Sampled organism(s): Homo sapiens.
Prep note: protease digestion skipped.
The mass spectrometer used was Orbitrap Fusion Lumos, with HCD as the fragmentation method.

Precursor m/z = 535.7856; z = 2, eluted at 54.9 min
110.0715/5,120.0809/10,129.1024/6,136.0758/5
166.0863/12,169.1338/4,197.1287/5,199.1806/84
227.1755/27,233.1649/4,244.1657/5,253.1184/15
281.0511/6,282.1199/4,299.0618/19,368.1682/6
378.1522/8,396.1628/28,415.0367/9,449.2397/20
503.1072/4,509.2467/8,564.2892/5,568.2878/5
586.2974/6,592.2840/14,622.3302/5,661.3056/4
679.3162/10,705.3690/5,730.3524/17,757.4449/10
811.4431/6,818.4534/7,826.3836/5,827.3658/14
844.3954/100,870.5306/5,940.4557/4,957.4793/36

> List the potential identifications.
ILNGSHPVSF - firm

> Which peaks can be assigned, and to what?
844.3954: y8
199.1806: a2
957.4793: y9
396.1628: int NGSH
227.1755: b2
449.2397: y4
730.3524: y7
253.1184: y2
827.3658: y8-NH3
166.0863: y1
120.0809: immonium F
818.4534: b8
586.2974: y5
826.3836: y8-H2O
110.0715: immonium H
197.1287: int PV
622.3302: b6
568.2878: y5-H2O
940.4557: y9-NH3
282.1199: int GSH
169.1338: int PV-CO